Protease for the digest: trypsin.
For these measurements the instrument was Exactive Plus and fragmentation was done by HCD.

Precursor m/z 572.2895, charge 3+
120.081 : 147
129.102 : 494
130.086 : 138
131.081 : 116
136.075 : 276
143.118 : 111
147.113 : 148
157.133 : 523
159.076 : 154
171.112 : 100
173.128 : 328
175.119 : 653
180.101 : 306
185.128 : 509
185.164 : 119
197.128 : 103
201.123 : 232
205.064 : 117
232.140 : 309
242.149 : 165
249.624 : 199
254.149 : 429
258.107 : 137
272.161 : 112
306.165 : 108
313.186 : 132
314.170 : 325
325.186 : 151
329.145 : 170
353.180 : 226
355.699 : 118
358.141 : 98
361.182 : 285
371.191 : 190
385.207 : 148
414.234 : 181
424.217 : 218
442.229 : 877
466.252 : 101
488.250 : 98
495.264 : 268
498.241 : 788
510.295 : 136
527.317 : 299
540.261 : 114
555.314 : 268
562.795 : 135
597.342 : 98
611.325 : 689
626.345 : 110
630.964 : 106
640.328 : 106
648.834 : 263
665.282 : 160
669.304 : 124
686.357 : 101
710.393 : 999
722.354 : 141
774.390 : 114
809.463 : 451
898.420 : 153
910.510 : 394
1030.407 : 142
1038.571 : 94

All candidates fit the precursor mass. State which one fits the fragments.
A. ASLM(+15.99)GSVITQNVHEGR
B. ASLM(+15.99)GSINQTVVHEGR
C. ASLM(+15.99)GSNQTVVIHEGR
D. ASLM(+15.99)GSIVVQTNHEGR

Option C, ASLM(+15.99)GSNQTVVIHEGR. Looking at matched b and y ions, we get 9 for A, 9 for B, 16 for C and 9 for D.

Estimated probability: 99%
Peaks accounted for:
- 175.119: y1
- 232.140: y2
- 361.182: y3
- 498.241: y4
- 249.624: y4^2
- 611.325: y5
- 306.165: y5^2
- 710.393: y6
- 355.699: y6^2
- 809.463: y7
- 910.510: y8
- 1038.571: y9
- 648.834: y12^2
- 722.354: y13^2
- 159.076: b2
- 272.161: b3
- 640.328: y12-17^2
- 254.149: b3-18
- 131.081: a2
- 173.128: int SL-28
- 201.123: int SL
- 205.064: int M(+15.99)G